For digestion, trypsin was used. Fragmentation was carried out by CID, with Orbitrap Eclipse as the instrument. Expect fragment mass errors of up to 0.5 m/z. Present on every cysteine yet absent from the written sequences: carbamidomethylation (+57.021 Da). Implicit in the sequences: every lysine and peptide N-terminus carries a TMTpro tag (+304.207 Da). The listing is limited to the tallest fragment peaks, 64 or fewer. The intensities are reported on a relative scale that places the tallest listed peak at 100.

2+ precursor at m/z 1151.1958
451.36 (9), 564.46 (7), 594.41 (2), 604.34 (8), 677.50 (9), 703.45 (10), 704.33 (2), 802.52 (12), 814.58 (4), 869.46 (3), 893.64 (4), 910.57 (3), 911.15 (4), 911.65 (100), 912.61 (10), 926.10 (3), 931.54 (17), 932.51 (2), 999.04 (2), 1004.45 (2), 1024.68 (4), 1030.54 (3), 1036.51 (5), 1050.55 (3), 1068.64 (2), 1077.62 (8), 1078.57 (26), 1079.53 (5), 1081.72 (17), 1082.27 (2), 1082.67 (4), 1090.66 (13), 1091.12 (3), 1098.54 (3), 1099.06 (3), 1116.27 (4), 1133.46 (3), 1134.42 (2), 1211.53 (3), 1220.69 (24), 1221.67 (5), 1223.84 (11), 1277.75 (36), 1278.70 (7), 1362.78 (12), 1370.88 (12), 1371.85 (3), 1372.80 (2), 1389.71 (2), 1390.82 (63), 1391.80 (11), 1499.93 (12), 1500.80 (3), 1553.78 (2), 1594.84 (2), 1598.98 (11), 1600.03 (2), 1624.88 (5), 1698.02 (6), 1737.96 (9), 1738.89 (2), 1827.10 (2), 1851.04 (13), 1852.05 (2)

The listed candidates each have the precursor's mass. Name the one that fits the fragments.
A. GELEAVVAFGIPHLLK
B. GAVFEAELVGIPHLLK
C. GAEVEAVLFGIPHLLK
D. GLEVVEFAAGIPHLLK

It's D: GLEVVEFAAGIPHLLK. b and y ion matches: 17 for A, 15 for B, 15 for C and 26 for D.

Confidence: 0.99
Peak identities:
ion	m/z
y1	451.36
y2	564.46
y3	677.50
y4	814.58
y5	911.65
y6	1024.68
y7	1081.72
y9	1223.84
y10	1370.88
y11	1499.93
y12	1598.98
y13	1698.02
y14	1827.10
b3	604.34
b4	703.45
b5	802.52
b6	931.54
b7	1078.57
b9	1220.69
b10	1277.75
b11	1390.82
b13	1624.88
b14	1737.96
b15	1851.04
b15²⁺	926.10
y5-H2O	893.64
a7	1050.55
a11	1362.78
b4 13C	704.33
y5 13C	912.61
b6 13C	932.51
b7 13C	1079.53
b9 13C	1221.67
b10 13C	1278.70
y10 13C	1371.85
b11 13C	1391.80
y11 13C	1500.80
y12 13C	1600.03
b14 13C	1738.89
b15 13C	1852.05